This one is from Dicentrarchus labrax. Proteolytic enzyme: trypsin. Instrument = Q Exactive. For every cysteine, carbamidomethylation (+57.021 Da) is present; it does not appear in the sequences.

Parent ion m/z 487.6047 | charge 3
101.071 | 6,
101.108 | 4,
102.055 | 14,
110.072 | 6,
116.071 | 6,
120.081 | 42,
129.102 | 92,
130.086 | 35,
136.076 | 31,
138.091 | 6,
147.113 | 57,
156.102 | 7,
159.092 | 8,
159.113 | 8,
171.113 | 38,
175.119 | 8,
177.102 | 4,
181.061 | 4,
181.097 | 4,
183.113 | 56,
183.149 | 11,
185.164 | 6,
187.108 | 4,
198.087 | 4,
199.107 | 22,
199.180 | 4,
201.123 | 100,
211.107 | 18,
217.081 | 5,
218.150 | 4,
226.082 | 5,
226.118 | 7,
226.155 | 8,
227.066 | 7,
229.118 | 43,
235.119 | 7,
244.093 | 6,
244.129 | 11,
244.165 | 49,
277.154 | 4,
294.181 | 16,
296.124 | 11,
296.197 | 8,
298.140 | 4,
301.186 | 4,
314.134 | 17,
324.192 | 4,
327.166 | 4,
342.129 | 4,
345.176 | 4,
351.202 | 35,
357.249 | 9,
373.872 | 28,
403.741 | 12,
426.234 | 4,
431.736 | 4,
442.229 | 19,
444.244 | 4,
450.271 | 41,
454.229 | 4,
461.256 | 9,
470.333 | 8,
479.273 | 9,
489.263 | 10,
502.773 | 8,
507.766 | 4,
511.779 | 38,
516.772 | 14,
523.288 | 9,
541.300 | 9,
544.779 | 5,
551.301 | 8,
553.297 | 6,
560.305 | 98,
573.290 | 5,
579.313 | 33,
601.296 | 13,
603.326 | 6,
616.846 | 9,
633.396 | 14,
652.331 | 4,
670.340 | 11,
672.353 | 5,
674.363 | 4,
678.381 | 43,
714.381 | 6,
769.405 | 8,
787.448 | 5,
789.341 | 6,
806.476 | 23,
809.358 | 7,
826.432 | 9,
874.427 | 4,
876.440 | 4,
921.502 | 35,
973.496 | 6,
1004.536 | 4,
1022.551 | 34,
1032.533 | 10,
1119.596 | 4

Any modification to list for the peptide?
No modification to report.

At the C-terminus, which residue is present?
Lysine, i.e. K.

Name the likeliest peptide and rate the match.
EVIPTDKVEVGFK
How sure: almost certain

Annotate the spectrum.
y1: 147.11
y2: 294.18
y3: 351.20
y4: 450.27
y5: 579.31
y6: 678.38
y7: 806.48
y7^2: 403.74
y8: 921.50
y8^2: 461.26
y9: 1022.55
y9^2: 511.78
y10: 1119.60
y10^2: 560.31
y10^3: 373.87
y11^2: 616.85
b2: 229.12
y1-H2O: 129.10
y1-NH3: 130.09
y2-NH3: 277.15
y9-H2O: 1004.54
y9-H2O^2: 502.77
y10-H2O^2: 551.30
b2-H2O: 211.11
b3-H2O: 324.19
a1: 102.06
a2: 201.12
int(PT-CO): 171.11
int(PT-H2O): 181.10
int(PT): 199.11
int(TD): 217.08
int(DK): 244.13
int(PTD-H2O): 296.12
int(PTD): 314.13
int(TDK-H2O): 327.17
int(TDK): 345.18
int(PTDK): 442.23
int(TDKV): 444.24
int(PTDKV): 541.30
int(PTDKVE): 670.34
immonium K: 101.11
immonium F: 120.08